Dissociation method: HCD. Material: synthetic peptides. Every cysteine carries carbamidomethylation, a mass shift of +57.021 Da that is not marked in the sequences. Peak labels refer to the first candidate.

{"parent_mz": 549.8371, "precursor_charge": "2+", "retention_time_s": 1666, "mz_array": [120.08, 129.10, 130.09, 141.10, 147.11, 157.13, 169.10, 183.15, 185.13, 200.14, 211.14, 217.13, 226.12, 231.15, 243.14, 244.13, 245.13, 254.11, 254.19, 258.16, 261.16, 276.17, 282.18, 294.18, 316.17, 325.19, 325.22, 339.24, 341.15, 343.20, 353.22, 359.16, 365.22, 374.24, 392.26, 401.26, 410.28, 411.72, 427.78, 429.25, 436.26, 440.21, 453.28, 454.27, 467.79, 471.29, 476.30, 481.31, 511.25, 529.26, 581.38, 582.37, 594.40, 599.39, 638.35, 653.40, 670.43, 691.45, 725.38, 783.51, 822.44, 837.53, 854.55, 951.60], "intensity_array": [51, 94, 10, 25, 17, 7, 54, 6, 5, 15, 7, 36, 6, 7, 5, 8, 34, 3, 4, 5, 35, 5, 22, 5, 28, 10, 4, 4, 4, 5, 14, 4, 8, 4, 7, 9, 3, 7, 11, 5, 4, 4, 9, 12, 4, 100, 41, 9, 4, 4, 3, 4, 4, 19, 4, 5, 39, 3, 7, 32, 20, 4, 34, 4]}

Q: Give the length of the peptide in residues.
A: It has 10 residues.

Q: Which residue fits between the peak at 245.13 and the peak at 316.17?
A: Gap of 71.04 observed, consistent with residue mass 71.04 for alanine (A).

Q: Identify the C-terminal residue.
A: Lysine, i.e. K.

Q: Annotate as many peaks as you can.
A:
147.11	y1
261.16	y2
374.24	y3
471.29	y4
599.39	y5
670.43	y6
783.51	y7
392.26	y7(2+)
854.55	y8
427.78	y8(2+)
951.60	y9
476.30	y9(2+)
245.13	b2
316.17	b3
429.25	b4
129.10	y1-H2O
130.09	y1-NH3
243.14	y2-H2O
244.13	y2-NH3
453.28	y4-H2O
454.27	y4-NH3
582.37	y5-NH3
653.40	y6-NH3
837.53	y8-NH3
467.79	y9-NH3(2+)
217.13	a2
401.26	a4
141.10	internal PA-CO
157.13	internal AI-CO
169.10	internal PA
183.15	internal PI-CO
185.13	internal AI
200.14	internal AK
211.14	internal PI
282.18	internal PAI
325.19	internal PIN
339.24	internal KPI
353.22	internal PAIA
410.28	internal IAKP
481.31	internal PAIAK
120.08	imm. F

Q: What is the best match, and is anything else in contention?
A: FPAIAKPINK (99%)

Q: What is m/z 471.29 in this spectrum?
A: That's y4 at m/z 471.29, in other words the last 4 residues (PINK), charge 1+.